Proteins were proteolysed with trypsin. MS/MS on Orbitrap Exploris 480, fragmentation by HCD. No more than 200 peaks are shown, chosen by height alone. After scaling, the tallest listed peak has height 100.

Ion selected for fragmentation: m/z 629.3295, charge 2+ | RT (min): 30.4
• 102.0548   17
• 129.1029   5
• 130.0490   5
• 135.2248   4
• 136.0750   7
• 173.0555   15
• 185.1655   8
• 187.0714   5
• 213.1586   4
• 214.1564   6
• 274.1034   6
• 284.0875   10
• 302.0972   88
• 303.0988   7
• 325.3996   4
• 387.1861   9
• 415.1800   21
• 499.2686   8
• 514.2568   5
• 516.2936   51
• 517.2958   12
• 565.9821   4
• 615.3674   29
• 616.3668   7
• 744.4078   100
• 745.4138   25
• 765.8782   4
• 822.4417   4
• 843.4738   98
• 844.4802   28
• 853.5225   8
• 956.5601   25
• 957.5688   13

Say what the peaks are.
imm E at 102.0548, b2 at 173.0555, internal-IV-28 at 185.1655, internal-GE at 187.0714, internal-IV at 213.1586, a3 at 274.1034, b3-18 at 284.0875, b3 at 302.0972, b3 M+1 at 303.0988, a4 at 387.1861, b4 at 415.1800, y4-17 at 499.2686, b5 at 514.2568, y4 at 516.2936, y4 M+1 at 517.2958, y5 at 615.3674, y5 M+1 at 616.3668, y6 at 744.4078, y6 M+1 at 745.4138, y7 at 843.4738, y7 M+1 at 844.4802, y8 at 956.5601, y8 M+1 at 957.5688

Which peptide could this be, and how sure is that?
DGEIVEVPMLR, probability 99%

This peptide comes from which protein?
V-type ATP synthase alpha chain (atpA, A0A4P9CF48), residues 180 to 190.

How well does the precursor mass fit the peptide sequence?
From the calculated m/z, 629.3290, an error of +0.8 ppm follows.